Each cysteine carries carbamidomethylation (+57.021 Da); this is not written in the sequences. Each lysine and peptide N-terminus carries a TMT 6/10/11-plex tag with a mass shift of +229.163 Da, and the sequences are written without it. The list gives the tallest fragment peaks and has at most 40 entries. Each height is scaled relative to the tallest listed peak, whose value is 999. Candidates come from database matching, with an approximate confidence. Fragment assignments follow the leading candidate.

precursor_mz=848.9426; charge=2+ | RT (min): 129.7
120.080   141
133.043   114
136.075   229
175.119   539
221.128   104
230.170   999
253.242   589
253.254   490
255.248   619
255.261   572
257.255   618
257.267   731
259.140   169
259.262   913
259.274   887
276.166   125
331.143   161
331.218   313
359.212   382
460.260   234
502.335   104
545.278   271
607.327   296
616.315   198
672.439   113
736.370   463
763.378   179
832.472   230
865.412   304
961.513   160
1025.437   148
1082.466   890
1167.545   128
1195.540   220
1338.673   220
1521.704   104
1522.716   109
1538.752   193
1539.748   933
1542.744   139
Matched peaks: y1 (175.119), y2 (276.166), y4 (502.335), y6 (672.439), y7 (832.472), y8 (961.513), y11 (1338.673), b1 (359.212), b2 (460.260), b3 (607.327), b4 (736.370), b5 (865.412), b6 (1025.437), b7 (1082.466), b8 (1195.540), y2-NH3 (259.140), a1 (331.218), internal-CGI (331.143), F immonium (120.080), C(cam) immonium (133.043), cleaved tag (230.170)
Top hit: ETFEECGILLTR (near certain, 99%)
Mods: only the fixed ones
Chemical formula: C71[13C]4H122N17[15N]O24S
Calculated mass: 1695.8705 Da
Precursor error: +0.1 ppm
Matched intensity: 44%
Cleavages seen: 10 of 11
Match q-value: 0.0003
Observed mass: 1695.871 Da
Order not fixed by the main ion series: none

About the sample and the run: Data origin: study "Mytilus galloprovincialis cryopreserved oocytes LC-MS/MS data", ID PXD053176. Taxon: Mytilus galloprovincialis. Sample conditions: material: oocytes; multiplexed conditions: seawater control, DMSO 1.5 M, ethylene glycol 1.5 M, each cryoprotectant with flash freezing or monitored slow freezing; fraction: 3. For digestion, trypsin was used. The peptides were measured on LTQ Orbitrap Elite.